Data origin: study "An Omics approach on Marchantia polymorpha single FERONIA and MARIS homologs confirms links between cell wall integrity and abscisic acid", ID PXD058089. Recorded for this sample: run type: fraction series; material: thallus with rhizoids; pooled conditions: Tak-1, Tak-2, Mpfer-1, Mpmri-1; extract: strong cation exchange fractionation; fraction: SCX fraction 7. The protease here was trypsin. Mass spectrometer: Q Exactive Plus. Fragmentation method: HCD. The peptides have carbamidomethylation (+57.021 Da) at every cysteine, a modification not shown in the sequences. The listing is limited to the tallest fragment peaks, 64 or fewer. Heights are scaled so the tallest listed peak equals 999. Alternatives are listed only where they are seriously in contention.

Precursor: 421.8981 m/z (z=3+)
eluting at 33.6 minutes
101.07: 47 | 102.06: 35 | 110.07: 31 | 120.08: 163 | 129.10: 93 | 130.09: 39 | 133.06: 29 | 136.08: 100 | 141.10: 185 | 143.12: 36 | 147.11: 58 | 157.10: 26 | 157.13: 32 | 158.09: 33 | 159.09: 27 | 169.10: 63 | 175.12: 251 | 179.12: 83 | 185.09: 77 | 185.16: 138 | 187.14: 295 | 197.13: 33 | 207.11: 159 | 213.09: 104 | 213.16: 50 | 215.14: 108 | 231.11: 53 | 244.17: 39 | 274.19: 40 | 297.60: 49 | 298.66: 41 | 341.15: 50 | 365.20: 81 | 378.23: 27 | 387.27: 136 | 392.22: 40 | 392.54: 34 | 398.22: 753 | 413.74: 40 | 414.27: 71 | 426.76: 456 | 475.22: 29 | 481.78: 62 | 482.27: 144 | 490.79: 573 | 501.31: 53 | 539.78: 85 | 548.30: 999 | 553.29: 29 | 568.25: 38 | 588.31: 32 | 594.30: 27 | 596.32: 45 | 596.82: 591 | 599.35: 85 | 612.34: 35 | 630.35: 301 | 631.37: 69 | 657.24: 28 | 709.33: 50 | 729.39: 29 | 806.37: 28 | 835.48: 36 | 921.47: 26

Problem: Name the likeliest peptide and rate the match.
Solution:
- APDQPRPDIVR 99%

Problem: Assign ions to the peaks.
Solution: imm. Q at 101.07, a2 at 141.10, y1-17 at 158.09, b2 at 169.10, y1 at 175.12, int(PD-28) at 185.09, int(IV-28) at 185.16, int(PD) at 213.09, int(IV) at 213.16, y2 at 274.19, int(PDQ) at 341.15, y6^2 at 378.23, y3 at 387.27, y10^3 at 398.22, y7^2 at 426.76, y8-18^2 at 481.78, y8-17^2 at 482.27, y8^2 at 490.79, y9-17^2 at 539.78, y9^2 at 548.30, y10-17^2 at 588.31, int(PDQPR) at 594.30, y10^2 at 596.82, y5 at 599.35, y7-17 at 835.48